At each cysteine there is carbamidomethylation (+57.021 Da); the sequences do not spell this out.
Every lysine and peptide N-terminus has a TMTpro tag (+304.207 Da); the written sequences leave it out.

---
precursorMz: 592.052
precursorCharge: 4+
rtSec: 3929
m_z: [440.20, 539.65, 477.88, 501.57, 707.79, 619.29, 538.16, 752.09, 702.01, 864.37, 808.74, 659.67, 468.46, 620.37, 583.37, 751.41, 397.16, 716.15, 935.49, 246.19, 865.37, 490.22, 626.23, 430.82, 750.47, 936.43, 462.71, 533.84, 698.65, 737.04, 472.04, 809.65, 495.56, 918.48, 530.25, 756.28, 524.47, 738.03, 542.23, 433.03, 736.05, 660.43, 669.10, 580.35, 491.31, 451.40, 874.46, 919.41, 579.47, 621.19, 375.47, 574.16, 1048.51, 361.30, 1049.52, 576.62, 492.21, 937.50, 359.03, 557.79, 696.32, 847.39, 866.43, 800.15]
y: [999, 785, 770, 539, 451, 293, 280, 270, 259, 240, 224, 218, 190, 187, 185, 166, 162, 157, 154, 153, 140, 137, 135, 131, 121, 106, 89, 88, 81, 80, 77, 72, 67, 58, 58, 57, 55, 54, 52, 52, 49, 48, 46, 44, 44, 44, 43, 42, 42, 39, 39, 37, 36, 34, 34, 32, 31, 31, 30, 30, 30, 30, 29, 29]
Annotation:
246.19,y2+
361.30,y3+
490.22,y4+
619.29,y5+
750.47,y6+
864.37,y7+
935.49,y8+
468.46,y8++
1048.51,y9+
538.16,b6++
659.67,b8++
440.20,b8+++
716.15,b9++
477.88,b9+++
751.41,b10++
501.57,b10+++
808.74,b11++
539.65,b11+++
583.37,b12+++
626.23,b13+++
707.79,b15+++
847.39,y7-NH3+
491.31,y4+ 13C
865.37,y7+ 13C
936.43,y8+ 13C
Best hit: RLTYVHNELANMEEDAR
Match probability: 99%
Matched intensity: 71% | Protein: Dipeptidyl peptidase 8 (DPP8, Q6V1X1) | Location: 248-264 | Precursor neutral mass: 2364.179 Da | Stretches of unproven order: R1-H6, N7-E8, A16-R17

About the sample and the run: The origin of the sample is Homo sapiens. Experimental condition: strain: HEK293T; material: cell lysate, soluble fraction after heating; treatment: thermal gradient 42-62 °C (PISA); fraction: 2. The proteins were cleaved with trypsin. The fragmentation method was CID, and the measurements were made on Orbitrap Eclipse. Fragment masses are of low resolution, good to about 0.5 m/z.